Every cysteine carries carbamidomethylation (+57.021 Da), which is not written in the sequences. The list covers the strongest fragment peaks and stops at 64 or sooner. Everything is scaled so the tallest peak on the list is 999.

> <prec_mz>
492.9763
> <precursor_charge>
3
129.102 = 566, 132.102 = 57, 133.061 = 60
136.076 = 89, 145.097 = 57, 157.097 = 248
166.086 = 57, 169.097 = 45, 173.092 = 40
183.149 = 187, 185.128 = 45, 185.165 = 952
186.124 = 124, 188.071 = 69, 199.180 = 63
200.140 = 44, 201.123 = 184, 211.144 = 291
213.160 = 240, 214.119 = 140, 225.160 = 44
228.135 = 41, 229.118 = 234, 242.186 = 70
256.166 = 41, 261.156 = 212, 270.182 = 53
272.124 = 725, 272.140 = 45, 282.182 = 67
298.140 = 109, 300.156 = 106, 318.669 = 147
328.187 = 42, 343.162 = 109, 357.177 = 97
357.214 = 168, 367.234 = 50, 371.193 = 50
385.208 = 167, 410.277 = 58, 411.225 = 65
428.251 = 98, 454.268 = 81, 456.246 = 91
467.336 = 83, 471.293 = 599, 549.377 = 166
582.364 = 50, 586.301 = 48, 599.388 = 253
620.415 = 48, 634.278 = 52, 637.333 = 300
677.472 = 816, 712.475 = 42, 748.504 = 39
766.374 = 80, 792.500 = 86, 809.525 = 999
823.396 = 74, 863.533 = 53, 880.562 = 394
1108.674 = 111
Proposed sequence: IVGVDLAPIKPIKN
Probability correct: 99%
Modified residues: none | Calculated monoisotopic mass: 1475.9076 Da | Mass error: -0.3 ppm | Protein match: Putative rRNA methyltransferase (CELE_H06I04.3, Q9N5N9) | Position in protein: 72-85 | Taxon: Caenorhabditis elegans | Measured neutral mass: 1475.907 Da | Cleavage: one end was not made by the enzyme | Order taken from the database: I1-V2, D5-L6, P11-I12
Explained peaks: 809.525 [y7+]; 185.165 [a2+]; 677.472 [int. PIKPIK]; 272.124 [int. GVD]; 471.293 [y4+]; 129.102 [int. VG-CO]; 880.562 [y8+]; 211.144 [int. PI]; 599.388 [y5+]; 157.097 [int. VG]; 213.160 [b2+]; 229.118 [int. DL]; 261.156 [y2+]; 183.149 [int. PI-CO]; 201.123 [int. DL-CO]; 357.214 [y3-NH3+]; 385.208 [int. GVDL]; 549.377 [int. PIKPI]; 1108.674 [y10+]; 300.156 [int. DLA]; 792.500 [y7-NH3+]; 467.336 [int. KPIK]; 454.268 [y4-NH3+]; 242.186 [a3+]; 282.182 [int. LAP]; 133.061 [y1+]; 410.277 [int. APIK]; 270.182 [b3+]; 863.533 [y8-NH3+]; 582.364 [y5-NH3+]; 371.193 [int. VGVD]; 169.097 [int. AP]; 185.128 [int. LA]; 328.187 [int. VDL]; 712.475 [y6+]; 256.166 [int. VGV]

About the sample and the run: Species sampled: Caenorhabditis elegans. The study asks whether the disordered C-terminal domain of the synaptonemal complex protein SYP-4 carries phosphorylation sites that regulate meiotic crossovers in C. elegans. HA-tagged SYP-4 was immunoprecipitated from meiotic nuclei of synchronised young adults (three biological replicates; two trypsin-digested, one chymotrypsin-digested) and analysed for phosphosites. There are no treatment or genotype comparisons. Meiotic nuclei isolated from young adults; anti-HA immunoprecipitation of SYP-4::HA, SDS-PAGE, in-gel trypsin or chymotrypsin digestion; nanoLC C18 (HSS T3) coupled to Orbitrap Fusion Lumos, positive mode, data-dependent MS/MS; Mascot search with phospho (STY). Recorded for this sample: strain: syp-4::ha(ie29); gfp::cosa-1(meIs8); genotype: HA-tagged SYP-4, GFP-tagged COSA-1; material: meiotic nuclei from germline; time: young adult (48 hours after L1); medium: peptone-enriched nematode growth medium with E. coli OP50; treatment: bait: anti-HA antibody (SYP-4::HA); extract: anti-HA immunoprecipitation, in-gel digestion. The peptides result from digestion with chymotrypsin.